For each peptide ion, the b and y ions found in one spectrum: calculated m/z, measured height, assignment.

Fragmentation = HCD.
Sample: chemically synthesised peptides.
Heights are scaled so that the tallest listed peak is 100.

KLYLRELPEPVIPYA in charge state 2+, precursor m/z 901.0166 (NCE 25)
242.186 1 b2
253.118 5 y2
350.171 100 y3
405.250 1 b3
463.255 9 y4
507.311 1 b8 2+
518.334 1 b4
571.832 3 b9 2+
620.358 5 b10 2+
659.376 5 y6
669.893 30 b11 2+
674.435 1 b5
726.435 51 b12 2+
774.961 5 b13 2+
803.477 1 b6
856.493 6 b14 2+
885.472 3 y8
916.561 7 b7
1013.614 1 b8
1142.657 7 b9
1283.699 1 y11
1338.778 6 b11
1451.862 29 b12

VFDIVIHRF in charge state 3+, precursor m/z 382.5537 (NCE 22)
166.086 2 y1
230.127 2 y3 2+
247.144 6 b2
286.669 3 y4 2+
322.187 5 y2
336.203 12 y5 2+
362.171 3 b3
392.745 15 y6 2+
450.259 59 y7 2+
459.246 25 y3
475.255 7 b4
523.793 100 y8 2+
572.330 37 y4
574.324 2 b5
671.399 28 y5
784.483 5 y6
899.510 3 y7

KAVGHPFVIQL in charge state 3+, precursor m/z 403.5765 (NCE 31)
132.102 46 y1
200.139 2 b2
247.148 4 b5 2+
295.674 13 b6 2+
299.208 2 b3
369.208 100 b7 2+
418.742 77 b8 2+
427.250 2 y7 2+
475.285 10 b9 2+
493.288 62 b5
590.341 5 b6
737.409 24 b7
836.478 43 b8
949.562 6 b9

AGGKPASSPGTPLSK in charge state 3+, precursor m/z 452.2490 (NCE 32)
129.066 11 b2
147.113 12 y1
186.087 2 b3
222.644 7 y4 2+
234.145 28 y2
241.640 2 b6 2+
285.156 2 b7 2+
314.182 7 b4
328.672 1 b8 2+
347.229 6 y3
350.205 100 y7 2+
393.721 3 y8 2+
411.235 5 b5
444.282 70 y4
482.272 15 b6
521.282 6 y11 2+
545.329 13 y5
561.301 1 b13 2+
569.304 30 b7
602.351 52 y6
613.841 2 y13 2+
642.351 6 y14 2+
656.336 36 b8
699.404 69 y7
786.436 4 y8
810.410 3 b10
873.468 3 y9
911.458 1 b11
944.505 1 y10
1041.557 8 y11

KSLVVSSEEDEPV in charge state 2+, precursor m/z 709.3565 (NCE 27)
118.086 1 y1
215.139 100 y2
329.218 1 b3
344.182 1 y3
428.287 6 b4
480.256 1 b9 2+
527.355 10 b5
537.769 1 b10 2+
602.291 1 b11 2+
614.387 2 b6
650.817 1 b12 2+
701.419 1 b7
717.294 1 y6
804.326 1 y7
830.462 3 b8
891.358 1 y8
959.504 4 b9
990.426 1 y9
1074.531 7 b10
1089.495 1 y10
1203.574 52 b11